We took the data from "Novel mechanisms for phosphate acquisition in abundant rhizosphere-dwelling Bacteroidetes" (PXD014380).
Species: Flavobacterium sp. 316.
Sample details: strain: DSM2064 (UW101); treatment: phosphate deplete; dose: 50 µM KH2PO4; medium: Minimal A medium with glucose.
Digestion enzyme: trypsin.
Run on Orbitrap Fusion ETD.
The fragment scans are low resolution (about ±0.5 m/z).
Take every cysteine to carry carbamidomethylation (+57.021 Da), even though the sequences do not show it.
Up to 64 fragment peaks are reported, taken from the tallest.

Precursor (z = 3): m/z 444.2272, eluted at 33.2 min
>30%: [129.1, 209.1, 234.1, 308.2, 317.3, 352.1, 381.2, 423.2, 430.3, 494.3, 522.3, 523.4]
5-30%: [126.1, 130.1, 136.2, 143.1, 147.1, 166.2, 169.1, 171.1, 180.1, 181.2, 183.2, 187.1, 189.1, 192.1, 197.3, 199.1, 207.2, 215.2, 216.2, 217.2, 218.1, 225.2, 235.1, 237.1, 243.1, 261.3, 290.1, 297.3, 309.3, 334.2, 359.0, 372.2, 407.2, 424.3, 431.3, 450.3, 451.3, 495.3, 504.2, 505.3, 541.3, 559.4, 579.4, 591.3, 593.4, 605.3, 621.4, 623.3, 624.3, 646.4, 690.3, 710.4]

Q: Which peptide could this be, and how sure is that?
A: VAHVDVSEIM[Oxidation]SK
Conf.: 0.99

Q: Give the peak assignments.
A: 129.1 [y1-H2O] | 143.1 [a2] | 147.1 [y1] | 171.1 [b2] | 217.2 [y2-NH3] | 234.1 [y2] | 290.1 [b3-H2O] | 308.2 [b3] | 381.2 [y3] | 407.2 [b4] | 494.3 [y4] | 495.3 [y4 M+1] | 522.3 [b5] | 523.4 [b5 M+1] | 605.3 [y5-H2O] | 621.4 [b6] | 623.3 [y5] | 624.3 [y5 M+1] | 690.3 [b7-H2O] | 710.4 [y6]

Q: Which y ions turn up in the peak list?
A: y1, y2, y3, y4, y5 and y6.

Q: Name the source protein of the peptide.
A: Periplasmic chaperone for outer membrane proteins Skp (SAMN02927916_0204, A0ABY0M591, Flavobacterium anhuiense), residues 28 to 39 (other genes whose proteins hold it: 1).

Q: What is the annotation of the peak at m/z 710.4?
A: What appears at m/z 710.4 is y6, namely the last 6 residues (SEIMSK), charge 1+.

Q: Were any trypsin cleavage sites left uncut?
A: No missed sites.